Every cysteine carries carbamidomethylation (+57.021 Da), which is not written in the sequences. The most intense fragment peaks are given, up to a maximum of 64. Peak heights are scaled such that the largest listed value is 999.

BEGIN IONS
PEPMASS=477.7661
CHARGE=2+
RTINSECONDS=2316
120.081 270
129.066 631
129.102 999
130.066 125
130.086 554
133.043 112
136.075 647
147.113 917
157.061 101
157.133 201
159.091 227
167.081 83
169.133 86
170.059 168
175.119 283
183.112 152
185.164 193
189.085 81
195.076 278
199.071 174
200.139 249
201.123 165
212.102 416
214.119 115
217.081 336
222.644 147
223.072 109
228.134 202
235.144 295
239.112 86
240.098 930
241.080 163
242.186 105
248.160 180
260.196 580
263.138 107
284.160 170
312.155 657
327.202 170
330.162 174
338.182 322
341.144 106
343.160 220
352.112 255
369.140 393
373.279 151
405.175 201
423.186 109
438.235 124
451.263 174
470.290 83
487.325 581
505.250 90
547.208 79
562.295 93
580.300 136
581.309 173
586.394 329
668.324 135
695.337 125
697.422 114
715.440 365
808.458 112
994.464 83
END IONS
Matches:
#1 [-18.0106]-EQEVNILK, probability 75%
Assignments: 129.102 [y1-H2O]; 130.086 [y1-NH3]; 147.113 [y1]; 212.102 [a2]; 223.072 [b2-NH3]; 240.098 [b2]; 242.186 [y2-H2O]; 260.196 [y2]; 327.202 [internal-VNI]; 341.144 [a3]; 343.160 [internal-EVN]; 352.112 [b3-NH3]; 369.140 [b3]; 373.279 [y3]; 470.290 [y4-NH3]; 487.325 [y4]; 586.394 [y5]; 695.337 [b6]; 697.422 [y6-H2O]; 715.440 [y6]

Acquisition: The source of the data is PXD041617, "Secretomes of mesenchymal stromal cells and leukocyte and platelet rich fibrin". The sample derives from Homo sapiens. Sample details: material: L-PRF conditioned medium; extract: conditioned medium, 3 kDa ultrafiltration. The sample was digested using trypsin. Recorded with HCD fragmentation (instrument: LTQ Orbitrap Elite).